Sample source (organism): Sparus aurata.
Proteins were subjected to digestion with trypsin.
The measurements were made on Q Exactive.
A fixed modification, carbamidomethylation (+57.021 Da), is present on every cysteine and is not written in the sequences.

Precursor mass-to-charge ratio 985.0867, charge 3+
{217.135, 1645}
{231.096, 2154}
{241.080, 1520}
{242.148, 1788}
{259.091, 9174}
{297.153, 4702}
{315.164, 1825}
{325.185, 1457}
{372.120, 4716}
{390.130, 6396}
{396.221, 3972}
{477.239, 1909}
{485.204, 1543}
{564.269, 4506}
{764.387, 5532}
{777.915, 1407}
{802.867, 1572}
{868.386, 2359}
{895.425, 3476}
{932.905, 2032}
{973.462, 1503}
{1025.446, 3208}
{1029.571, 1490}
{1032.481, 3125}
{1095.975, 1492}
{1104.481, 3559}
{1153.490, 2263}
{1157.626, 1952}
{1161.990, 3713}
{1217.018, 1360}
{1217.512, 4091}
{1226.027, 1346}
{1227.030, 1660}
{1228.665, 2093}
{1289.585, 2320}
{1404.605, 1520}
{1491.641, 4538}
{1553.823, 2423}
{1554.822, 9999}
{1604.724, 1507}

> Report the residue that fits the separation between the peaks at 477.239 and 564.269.
A gap of 87.030 fits serine (S), residue mass 87.032.

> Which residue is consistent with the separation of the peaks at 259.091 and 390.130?
The gap amounts to 131.039; the matching residue is methionine (M) at residue mass 131.040.

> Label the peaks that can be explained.
477.239 y5
564.269 y6
764.387 y8
895.425 y9
1032.481 y10
1289.585 y12
1404.605 y13
1491.641 y14
1604.724 y15
802.867 y15^2+
868.386 y16^2+
932.905 y17^2+
1025.446 y19^2+
1104.481 y21^2+
1161.990 y22^2+
1226.027 y23^2+
259.091 b2
390.130 b3
1095.975 y21-NH3^2+
1153.490 y22-NH3^2+
1217.018 y23-H2O^2+
1217.512 y23-NH3^2+
241.080 b2-H2O
372.120 b3-H2O
485.204 b4-H2O
231.096 a2
242.148 int(LQ)

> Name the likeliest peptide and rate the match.
EEMLQDGTGQEMLSDQEHMSISGSSAR
Confidence: 90%
Other possibilities: none

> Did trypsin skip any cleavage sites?
No missed cleavages.

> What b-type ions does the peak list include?
b2 and b3.

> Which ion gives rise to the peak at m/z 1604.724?
The annotation at m/z 1604.724 is y15, which stands for the last 15 residues (LSDQEHMSISGSSAR), charge 1+.